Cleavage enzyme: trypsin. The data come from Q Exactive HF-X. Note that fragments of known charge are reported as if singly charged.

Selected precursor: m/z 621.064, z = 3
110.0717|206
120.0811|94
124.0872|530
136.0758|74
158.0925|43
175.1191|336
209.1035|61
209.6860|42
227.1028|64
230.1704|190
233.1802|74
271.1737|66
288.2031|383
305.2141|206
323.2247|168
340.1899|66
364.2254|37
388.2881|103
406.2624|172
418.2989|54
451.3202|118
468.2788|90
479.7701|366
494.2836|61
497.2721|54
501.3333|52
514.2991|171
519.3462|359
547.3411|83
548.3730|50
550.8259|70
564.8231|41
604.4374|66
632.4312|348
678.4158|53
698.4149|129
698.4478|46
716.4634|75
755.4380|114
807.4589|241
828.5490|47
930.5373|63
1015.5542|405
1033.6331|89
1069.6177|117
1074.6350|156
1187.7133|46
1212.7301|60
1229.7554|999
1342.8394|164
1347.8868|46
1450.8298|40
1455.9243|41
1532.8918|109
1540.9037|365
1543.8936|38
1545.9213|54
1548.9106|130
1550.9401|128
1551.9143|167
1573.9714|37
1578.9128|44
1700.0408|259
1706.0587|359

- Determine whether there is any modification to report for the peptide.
  Yes, the peptide is modified: a TMTpro tag on the N-terminus and a TMTpro tag on K7.

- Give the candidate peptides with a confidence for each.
  * [+304.2071]-TLLPVSK[+304.2071]PEIR (confidence 99%)

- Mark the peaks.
  y1-NH3 158.09
y1 175.12
y2-NH3 271.17
y2 288.20
intact tag 305.21
internal-PEI 340.19
b1 406.26
y4-NH3 497.27
b2-H2O 501.33
y4 514.30
b2 519.35
a3 604.44
b3 632.43
internal-PVSK[+304.2071] 716.46
b5 828.55
y6 1033.63
y8-NH3 1212.73
y8 1229.76
y9 1342.84
b7 1347.89
y10 1455.92
b9 1573.97

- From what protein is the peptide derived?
  Complement C5 (C5, P01031), residues 756 to 766.